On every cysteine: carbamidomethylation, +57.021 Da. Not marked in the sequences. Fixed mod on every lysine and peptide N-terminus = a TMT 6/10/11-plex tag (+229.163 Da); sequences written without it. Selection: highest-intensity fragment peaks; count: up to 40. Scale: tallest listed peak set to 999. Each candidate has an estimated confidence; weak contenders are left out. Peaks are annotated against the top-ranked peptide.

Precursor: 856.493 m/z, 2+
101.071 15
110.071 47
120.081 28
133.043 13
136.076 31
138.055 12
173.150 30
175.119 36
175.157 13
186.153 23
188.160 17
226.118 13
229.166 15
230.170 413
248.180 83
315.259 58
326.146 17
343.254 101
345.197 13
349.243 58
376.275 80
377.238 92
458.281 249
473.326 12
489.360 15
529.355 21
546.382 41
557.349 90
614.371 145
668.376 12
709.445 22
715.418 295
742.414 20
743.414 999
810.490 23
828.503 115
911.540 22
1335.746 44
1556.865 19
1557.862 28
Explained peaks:
230.17 cleaved tag
377.24 b1
376.28 y1
349.24 a1
1335.75 y11
546.38 y3
136.08 Y immonium
120.08 F immonium
810.49 y5
709.45 y4
911.54 y6
529.36 y3-NH3
489.36 y2
668.38 y11++
Candidates:
#1 FPGGNVTTYGLK (0.90)
Modifications: only the fixed ones | Molecular formula: C74[13C]8H128N16[15N]2O21 | Cleavages seen: 7 of 11 | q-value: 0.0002 | Measured neutral mass: 1710.971 Da

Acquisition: Cleavage enzyme: trypsin. Fragmentation: HCD; instrument: Q Exactive.